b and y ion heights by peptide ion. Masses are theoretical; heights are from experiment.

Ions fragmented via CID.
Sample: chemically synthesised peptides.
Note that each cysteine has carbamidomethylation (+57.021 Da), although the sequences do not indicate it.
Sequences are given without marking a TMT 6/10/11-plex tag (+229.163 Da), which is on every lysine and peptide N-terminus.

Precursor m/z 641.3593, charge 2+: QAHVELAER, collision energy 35
244.65: 8.5 (y4²⁺) | 304.16: 17.0 (y2) | 333.20: 14.9 (b4²⁺) | 358.23: 42.6 (b1) | 375.20: 25.5 (y3) | 397.72: 59.6 (b5²⁺) | 427.23: 8.5 (y7²⁺) | 429.27: 53.2 (b2) | 454.26: 17.0 (b6²⁺) | 462.75: 6.4 (y8²⁺)
488.28: 85.1 (y4) | 489.78: 59.6 (b7²⁺) | 554.30: 46.8 (b8²⁺) | 566.32: 57.5 (b3) | 617.33: 27.7 (y5) | 665.39: 46.8 (b4) | 716.39: 36.2 (y6) | 794.44: 72.4 (b5) | 853.45: 51.1 (y7) | 907.52: 55.3 (b6)
924.49: 97.9 (y8) | 978.56: 34.0 (b7) | 1107.60: 100.0 (b8)

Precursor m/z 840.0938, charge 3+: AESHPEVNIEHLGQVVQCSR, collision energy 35
301.21: 2.0 (b1) | 422.18: 4.0 (y3) | 430.25: 6.0 (b2) | 440.72: 15.0 (b6²⁺) | 467.23: 1.0 (y8²⁺) | 490.26: 12.0 (b7²⁺) | 517.28: 6.0 (b3) | 547.28: 34.0 (b8²⁺) | 550.24: 9.0 (y4) | 592.30: 15.0 (y10²⁺)
603.82: 21.0 (b9²⁺) | 649.31: 17.0 (y5) | 654.34: 32.0 (b4) | 668.34: 36.0 (b10²⁺) | 713.37: 3.0 (y12²⁺) | 736.87: 63.0 (b11²⁺) | 748.38: 8.0 (y6) | 770.39: 6.0 (y13²⁺) | 793.41: 35.0 (b12²⁺) | 819.92: 12.0 (y14²⁺)
821.92: 16.0 (b13²⁺) | 876.44: 11.0 (y7) | 880.44: 9.0 (b6) | 885.95: 20.0 (b14²⁺) | 933.46: 100.0 (y8) | 935.49: 25.0 (b15²⁺) | 979.50: 7.0 (b7) | 985.02: 15.0 (b16²⁺) | 1001.50: 1.0 (y17²⁺) | 1045.02: 5.0 (y18²⁺)
1046.54: 27.0 (y9) | 1049.05: 7.0 (b17²⁺) | 1093.55: 8.0 (b8) | 1109.54: 2.0 (y19²⁺) | 1172.58: 3.0 (b19²⁺) | 1183.60: 15.0 (y10) | 1206.63: 7.0 (b9) | 1312.64: 13.0 (y11) | 1335.67: 12.0 (b10) | 1425.73: 3.0 (y12)
1539.77: 4.0 (y13)

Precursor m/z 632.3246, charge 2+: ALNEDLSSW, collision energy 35
205.10: 33.7 (y1) | 292.13: 48.8 (y2) | 301.21: 2.3 (b1) | 379.16: 25.6 (y3) | 414.29: 5.8 (b2) | 492.25: 8.1 (y4) | 528.33: 4.7 (b3) | 607.27: 8.1 (y5) | 657.38: 8.1 (b4) | 736.31: 2.3 (y6)
772.40: 15.1 (b5) | 850.36: 2.3 (y7) | 885.49: 81.4 (b6) | 963.44: 1.2 (y8) | 972.52: 82.6 (b7) | 1059.55: 100.0 (b8)